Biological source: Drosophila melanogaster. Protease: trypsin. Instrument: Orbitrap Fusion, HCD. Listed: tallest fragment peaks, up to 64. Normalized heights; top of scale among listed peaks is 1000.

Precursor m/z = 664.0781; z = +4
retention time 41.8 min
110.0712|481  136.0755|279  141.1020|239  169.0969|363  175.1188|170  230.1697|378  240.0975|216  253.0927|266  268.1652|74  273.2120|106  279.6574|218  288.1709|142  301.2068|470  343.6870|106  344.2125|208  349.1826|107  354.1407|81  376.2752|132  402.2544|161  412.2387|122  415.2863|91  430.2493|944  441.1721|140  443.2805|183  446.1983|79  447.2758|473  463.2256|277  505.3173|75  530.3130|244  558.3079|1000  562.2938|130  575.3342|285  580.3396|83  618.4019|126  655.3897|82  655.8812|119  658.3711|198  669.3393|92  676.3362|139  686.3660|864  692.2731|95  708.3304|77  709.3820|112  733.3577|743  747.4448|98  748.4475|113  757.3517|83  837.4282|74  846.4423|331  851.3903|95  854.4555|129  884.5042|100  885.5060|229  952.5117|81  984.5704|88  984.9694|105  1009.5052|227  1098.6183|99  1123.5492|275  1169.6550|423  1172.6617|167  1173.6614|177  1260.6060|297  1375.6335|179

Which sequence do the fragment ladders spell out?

The neutral mass is 2652.283 Da for the 4+ precursor at m/z 664.0781.

Stepping through the y ions from the C-terminus, beginning from water plus a proton (19.018):
y1 175.1188: +156.1010 = R
y3 349.1826: +174.0638 = perhaps S + S
y4 463.2256: +114.0430 = N
y5 562.2938: +99.0682 = V
y6 676.3362: +114.0424 = N
y7 733.3577: +57.0215 = G
y8 846.4423: +113.0846 = L/I
y9 1009.5052: +163.0629 = Y
y10 1123.5492: +114.0440 = N
y11 1260.6060: +137.0568 = H
y12 1375.6335: +115.0275 = D
Step from the last y ion to MH+: 1277.66 = a gap that this step does not resolve

b ions read from the N-terminal end; the starting point is a proton (1.007):
b1 301.2068: +300.1995 = A with the terminal +229.16
b2 430.2493: +129.0425 = E
b3 558.3079: +128.0586 = Q
b4 686.3660: +128.0581 = Q
b6 854.4555: +168.0895 = a gap, perhaps A + P

Between the cleavages of b 854.4555 and y 1375.6335, by the precursor mass: 424.21 = a gap that this step does not resolve

That gives [TMT6plex]-AEQQ[168.0895 Da][424.21 Da]DHNYLGNVN[174.0638 Da]R; these steps do not settle the rest. I and L are not distinguished.

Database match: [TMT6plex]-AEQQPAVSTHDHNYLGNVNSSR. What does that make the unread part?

168.0895 Da is PA, whose residues add up to 168.090.
424.21 Da is VSTH, whose residues add up to 424.207.
174.0638 Da is SS, whose residues add up to 174.064.
The peptide's calculated mass is 2652.284 Da.

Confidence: firm, 99%
Fragment annotation:
immonium H: 110.0712
immonium Y: 136.0755
internal PA-28: 141.1020
internal PA: 169.0969
y1: 175.1188
cleaved tag: 230.1697
internal HD: 253.0927
internal PAV: 268.1652
a1: 273.2120
b1: 301.2068
y3: 349.1826
internal THD: 354.1407
a2: 402.2544
b2-18: 412.2387
b2: 430.2493
internal STHD: 441.1721
y4-17: 446.1983
y4: 463.2256
a3: 530.3130
b3: 558.3079
y5: 562.2938
a4: 658.3711
b4-17: 669.3393
y6: 676.3362
b4: 686.3660
y7: 733.3577
b6-17: 837.4282
y8: 846.4423
b6: 854.4555
y9: 1009.5052
y10: 1123.5492
y11: 1260.6060
y12: 1375.6335